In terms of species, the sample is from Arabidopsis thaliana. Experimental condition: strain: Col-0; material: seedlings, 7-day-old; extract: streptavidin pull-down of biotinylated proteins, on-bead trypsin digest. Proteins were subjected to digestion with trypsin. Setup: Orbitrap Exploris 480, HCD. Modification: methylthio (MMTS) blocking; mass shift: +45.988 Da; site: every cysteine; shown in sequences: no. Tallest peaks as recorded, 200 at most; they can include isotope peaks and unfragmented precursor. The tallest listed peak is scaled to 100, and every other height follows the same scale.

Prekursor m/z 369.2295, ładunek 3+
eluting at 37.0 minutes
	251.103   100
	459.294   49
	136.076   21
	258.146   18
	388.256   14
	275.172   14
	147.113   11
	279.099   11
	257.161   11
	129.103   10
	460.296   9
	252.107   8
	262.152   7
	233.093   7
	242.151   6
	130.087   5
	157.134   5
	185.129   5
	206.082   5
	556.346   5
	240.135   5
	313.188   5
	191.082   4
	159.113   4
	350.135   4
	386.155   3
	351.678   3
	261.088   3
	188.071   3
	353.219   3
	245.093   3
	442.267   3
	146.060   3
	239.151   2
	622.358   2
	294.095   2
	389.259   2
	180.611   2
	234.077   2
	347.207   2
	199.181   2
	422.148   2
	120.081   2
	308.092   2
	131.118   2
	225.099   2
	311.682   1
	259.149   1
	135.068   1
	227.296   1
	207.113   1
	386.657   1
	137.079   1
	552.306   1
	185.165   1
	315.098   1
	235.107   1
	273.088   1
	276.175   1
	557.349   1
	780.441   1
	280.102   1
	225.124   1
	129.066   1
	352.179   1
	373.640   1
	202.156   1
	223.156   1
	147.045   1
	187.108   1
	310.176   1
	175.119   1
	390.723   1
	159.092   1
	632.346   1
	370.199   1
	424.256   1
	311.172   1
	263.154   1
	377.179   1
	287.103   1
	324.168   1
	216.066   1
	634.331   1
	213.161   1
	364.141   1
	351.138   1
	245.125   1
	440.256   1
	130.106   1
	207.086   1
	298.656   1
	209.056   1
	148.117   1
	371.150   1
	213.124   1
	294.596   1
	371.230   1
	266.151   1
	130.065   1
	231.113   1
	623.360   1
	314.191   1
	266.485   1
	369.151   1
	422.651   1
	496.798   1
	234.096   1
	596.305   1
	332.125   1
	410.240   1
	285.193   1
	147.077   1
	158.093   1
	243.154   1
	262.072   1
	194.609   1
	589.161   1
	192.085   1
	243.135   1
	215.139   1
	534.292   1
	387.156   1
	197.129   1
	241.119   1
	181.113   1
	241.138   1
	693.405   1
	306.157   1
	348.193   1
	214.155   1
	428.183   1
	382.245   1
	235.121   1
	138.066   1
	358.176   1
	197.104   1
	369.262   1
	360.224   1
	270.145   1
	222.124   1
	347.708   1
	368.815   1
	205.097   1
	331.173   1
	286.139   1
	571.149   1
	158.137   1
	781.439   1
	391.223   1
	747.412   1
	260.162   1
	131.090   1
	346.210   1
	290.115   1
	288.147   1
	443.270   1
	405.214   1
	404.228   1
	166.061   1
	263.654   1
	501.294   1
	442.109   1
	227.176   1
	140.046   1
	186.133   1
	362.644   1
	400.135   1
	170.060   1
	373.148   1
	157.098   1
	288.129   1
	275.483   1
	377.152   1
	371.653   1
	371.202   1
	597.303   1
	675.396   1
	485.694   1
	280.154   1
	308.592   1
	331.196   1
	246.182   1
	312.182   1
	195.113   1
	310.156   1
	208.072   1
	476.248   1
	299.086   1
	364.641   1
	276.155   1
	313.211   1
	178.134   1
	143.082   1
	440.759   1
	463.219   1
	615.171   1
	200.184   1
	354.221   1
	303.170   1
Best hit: ILVSHPVNVK (confidence 90%); alternatively AITRYLLQK (confidence 10%)
Another sequence also explains some of the peaks.
Elemental formula: C51H88N14O13; Calculated mass: 1104.6655 Da; Precursor mass error: +1.0 ppm; Neutral mass: 1104.667 Da
Labelled peaks for the first candidate:
459.29	y4
147.11	y1
129.10	y1-H2O
460.30	y4 isotope
130.09	y1-NH3
556.35	y5
313.19	internal-VNV
442.27	y4-NH3
347.21	y6^2
199.18	a2
557.35	y5 isotope
780.44	y7
390.72	y7^2
311.17	internal-PVN
324.17	internal-VSH
440.26	y8^2
130.11	y1-H2O isotope
148.12	y1 isotope
314.19	internal-VNV isotope
496.80	y9^2
410.24	internal-PVNV
693.41	y6
306.16	internal-VSH-H2O
360.22	y3
347.71	y6^2 isotope
781.44	y7 isotope
391.22	y7^2 isotope
131.09	y1-NH3 isotope
443.27	y4-NH3 isotope
227.18	b2
246.18	y2
440.76	y8^2 isotope
200.18	a2 isotope